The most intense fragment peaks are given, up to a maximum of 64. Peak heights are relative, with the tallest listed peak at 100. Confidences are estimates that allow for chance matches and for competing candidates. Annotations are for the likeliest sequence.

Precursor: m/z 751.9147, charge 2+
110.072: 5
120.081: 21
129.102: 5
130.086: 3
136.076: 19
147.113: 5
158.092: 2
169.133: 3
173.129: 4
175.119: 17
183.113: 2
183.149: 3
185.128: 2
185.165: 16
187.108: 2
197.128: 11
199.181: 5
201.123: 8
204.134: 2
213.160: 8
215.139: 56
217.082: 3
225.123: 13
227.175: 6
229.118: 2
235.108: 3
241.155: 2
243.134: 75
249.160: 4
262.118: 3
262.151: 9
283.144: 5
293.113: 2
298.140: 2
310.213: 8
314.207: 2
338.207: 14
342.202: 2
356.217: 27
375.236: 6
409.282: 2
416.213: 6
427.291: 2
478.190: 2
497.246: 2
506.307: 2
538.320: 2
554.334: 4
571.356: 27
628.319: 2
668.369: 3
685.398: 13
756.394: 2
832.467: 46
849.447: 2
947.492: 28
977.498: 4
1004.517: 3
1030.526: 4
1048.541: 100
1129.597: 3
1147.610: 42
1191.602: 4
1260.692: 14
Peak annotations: {"y9": 1048.541, "b2": 243.134, "a2": 215.139, "y7": 832.467, "y10": 1147.610, "y8": 947.492, "y5": 571.356, "b3": 356.217, "imm. F": 120.081, "y1": 175.119, "int LV-CO": 185.165, "y11": 1260.692, "b3-H2O": 338.207, "y6": 685.398, "b2-H2O": 225.123, "int PV": 197.128, "y2": 262.151, "int VT": 201.123, "int LV": 213.160, "int PVL": 310.213, "y3": 375.236, "int LL": 227.175, "int LL-CO": 199.181, "y9-H2O": 1030.526, "y5-NH3": 554.334, "int VT-CO": 173.129, "int FN": 262.118, "y6-NH3": 668.369, "int TD": 217.082, "int PV-CO": 169.133, "y10-H2O": 1129.597, "int LVT": 314.207, "int TDFN": 478.190, "b5-H2O": 538.320, "int LLVT": 427.291, "y1-NH3": 158.092, "int VT-H2O": 183.113}
ID: ELLVTDFNPVLSR
Reliability: 99%
Modified residues: none
Molecular formula: C68H111N17O21
Theoretical neutral mass: 1501.8140 Da
Cleavages seen: 10 of 12
Source protein: SFRICE_011922 (SFRICE_011922, A0A2H1X1L0)
Protein positions: 605-617

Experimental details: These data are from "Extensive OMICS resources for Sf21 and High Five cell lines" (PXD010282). Species in the dataset: Spodoptera frugiperda and Trichoplusia ni. Conditions of this sample: strain: Sf21; material: cells; extract: tryptic peptides, high pH reversed-phase prefractionated; method: MaxQuant Andromeda peak list, HCD FTMS. Proteins were proteolysed with trypsin. Multiply charged fragments may be listed at their singly charged m/z, since the data were charge-deconvoluted.